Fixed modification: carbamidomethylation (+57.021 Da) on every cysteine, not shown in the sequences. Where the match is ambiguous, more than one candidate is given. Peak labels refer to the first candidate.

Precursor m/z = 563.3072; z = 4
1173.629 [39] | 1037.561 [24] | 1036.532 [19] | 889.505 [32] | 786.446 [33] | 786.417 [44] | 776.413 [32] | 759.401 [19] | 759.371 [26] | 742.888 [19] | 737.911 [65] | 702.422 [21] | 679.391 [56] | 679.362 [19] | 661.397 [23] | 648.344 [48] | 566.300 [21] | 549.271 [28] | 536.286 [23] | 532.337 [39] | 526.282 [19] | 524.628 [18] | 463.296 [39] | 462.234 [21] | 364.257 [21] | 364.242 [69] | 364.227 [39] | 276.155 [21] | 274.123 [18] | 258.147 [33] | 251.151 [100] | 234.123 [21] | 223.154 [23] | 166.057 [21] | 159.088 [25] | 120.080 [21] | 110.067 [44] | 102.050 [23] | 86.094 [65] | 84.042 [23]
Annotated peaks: y2+ (276.155), y3+ (462.234), y4+ (549.271), y5+ (648.344), y8+ (1036.532), y13++ (786.417), b2+ (251.151), b4+ (463.296), b13++ (737.911), y2-H2O+ (258.147), y6-NH3+ (759.371), a2+ (223.154), internal HFLQ (526.282), internal PSITH (536.286), imm L/I (86.094), imm F (120.080)
Candidate peptides: {"IHLVSEPSITHFLQVSWEK": "99%"}
Modifications: none; Elemental formula: C105H160N26O29; Calculated monoisotopic mass: 2249.1845 Da; Error: +6.8 ppm; Explained intensity: 46%; Bonds covered: 9 of 18; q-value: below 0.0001; From protein: DNA repair protein XRCC4 (XRCC4, Q13426); Species: Homo sapiens; Residues whose order the peaks leave open: I1-H2, L3-V4, S5-E6, P7-H11, F12-L13, E18-K19

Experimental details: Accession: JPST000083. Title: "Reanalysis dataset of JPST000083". The origin of the sample is Homo sapiens. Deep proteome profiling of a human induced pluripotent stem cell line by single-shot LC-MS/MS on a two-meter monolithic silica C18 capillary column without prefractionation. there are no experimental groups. iPSC protein digest analysed without prefractionation on a two-meter monolithic silica C18 capillary column coupled to a TripleTOF 5600; data searched with ProteinPilot, X!Tandem and Comet against UniProt/Swiss-Prot human. Experimental condition: strain: 414C2 induced pluripotent stem cell line; material: cells. The protein sample was treated with trypsin for digestion. Run on TripleTOF 5600.